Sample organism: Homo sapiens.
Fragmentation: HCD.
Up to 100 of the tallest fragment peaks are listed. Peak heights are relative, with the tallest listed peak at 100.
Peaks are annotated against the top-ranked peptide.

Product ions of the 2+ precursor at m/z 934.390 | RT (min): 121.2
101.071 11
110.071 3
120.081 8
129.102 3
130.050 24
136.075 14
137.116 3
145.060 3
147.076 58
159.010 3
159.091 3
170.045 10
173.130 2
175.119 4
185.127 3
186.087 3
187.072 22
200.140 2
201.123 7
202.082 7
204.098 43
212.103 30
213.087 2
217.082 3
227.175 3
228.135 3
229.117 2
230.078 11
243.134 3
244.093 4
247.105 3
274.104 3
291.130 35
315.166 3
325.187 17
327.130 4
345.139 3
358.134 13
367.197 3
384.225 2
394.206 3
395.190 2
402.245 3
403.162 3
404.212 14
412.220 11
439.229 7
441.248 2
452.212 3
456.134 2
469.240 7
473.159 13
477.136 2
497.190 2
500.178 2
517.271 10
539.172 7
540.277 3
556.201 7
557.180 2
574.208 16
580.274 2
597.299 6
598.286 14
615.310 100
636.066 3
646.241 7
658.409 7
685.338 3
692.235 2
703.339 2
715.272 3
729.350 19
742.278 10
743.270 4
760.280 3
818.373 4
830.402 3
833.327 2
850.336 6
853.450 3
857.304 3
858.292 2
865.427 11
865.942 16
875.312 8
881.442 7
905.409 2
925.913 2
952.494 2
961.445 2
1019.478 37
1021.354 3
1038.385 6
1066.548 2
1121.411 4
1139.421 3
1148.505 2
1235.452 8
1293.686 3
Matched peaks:
imm(Q) 101.071
y1-17 130.050
imm(Y) 136.075
int. SG 145.060
y1 147.076
imm(W) 159.091
int. LS-28 173.130
y2-18 186.087
y2-17 187.072
int. NL-28 200.140
int. LS 201.123
a2 202.082
y2 204.098
int. NP 212.103
int. DT 217.082
int. NL 228.135
b2 230.078
int. DQ 244.093
y3-17 274.104
y3 291.130
int. NLS 315.166
int. PNL 325.187
int. QDT-18 327.130
int. QDT 345.139
b3 358.134
int. DTW 403.162
y4 404.212
int. PNLS 412.220
int. NPNL 439.229
b4-17 456.134
int. PNLSG 469.240
b4 473.159
b5-18 556.201
b5-17 557.180
b5 574.208
y6-18 597.299
y6-17 598.286
y6 615.310
y7 729.350
b6-18 742.278
b6-17 743.270
b6 760.280
y8 830.402
b7-18 857.304
b7-17 858.292
b7 875.312
b8-17 1021.354
b8 1038.385
b9-18 1121.411
b9 1139.421
b10-18 1235.452
Plausible peptides:
1) NDQDTWDYTNPNLSGQ - almost certain, 99%
Mods: none
Matched intensity: 73%
Source protein: Heterogeneous nuclear ribonucleoprotein L (HNRNPL, P14866)
Order taken from the database: N1-D2, P11-N12